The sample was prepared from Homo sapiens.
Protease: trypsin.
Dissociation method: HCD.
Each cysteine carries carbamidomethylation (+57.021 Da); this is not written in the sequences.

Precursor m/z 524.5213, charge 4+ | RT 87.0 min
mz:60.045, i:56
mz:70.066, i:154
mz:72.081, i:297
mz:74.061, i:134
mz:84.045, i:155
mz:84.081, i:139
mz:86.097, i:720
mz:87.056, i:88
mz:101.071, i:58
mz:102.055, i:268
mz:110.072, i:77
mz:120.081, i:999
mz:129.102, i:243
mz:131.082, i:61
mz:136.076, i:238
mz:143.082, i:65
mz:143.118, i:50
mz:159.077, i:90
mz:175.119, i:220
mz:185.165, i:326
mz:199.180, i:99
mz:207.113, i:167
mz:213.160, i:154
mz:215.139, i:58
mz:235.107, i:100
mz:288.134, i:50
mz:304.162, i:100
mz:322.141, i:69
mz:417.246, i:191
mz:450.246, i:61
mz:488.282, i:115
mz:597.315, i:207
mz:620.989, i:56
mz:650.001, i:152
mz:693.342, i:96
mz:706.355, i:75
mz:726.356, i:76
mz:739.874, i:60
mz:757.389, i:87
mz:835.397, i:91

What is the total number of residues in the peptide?
18 amino acid residues.

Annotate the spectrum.
S immonium 60.045
P immonium 70.066
E-H2O immonium 84.045
K-NH3 immonium 84.081
L/I immonium 86.097
N immonium 87.056
E immonium 102.055
F immonium 120.081
int SA-CO 131.082
Y immonium 136.076
int SA 159.077
y1 175.119
a2 207.113
b2 235.107
b3-H2O 288.134
y2 304.162
int SAY 322.141
y3 417.246
y4 488.282
y15(3+) 597.315
y16(3+) 620.989
y17(3+) 650.001
y12(2+) 693.342
b13(2+) 739.874
y13(2+) 757.389

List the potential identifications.
FSAYIKNSRPEANEALER 99%

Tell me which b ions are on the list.
b2 and b13.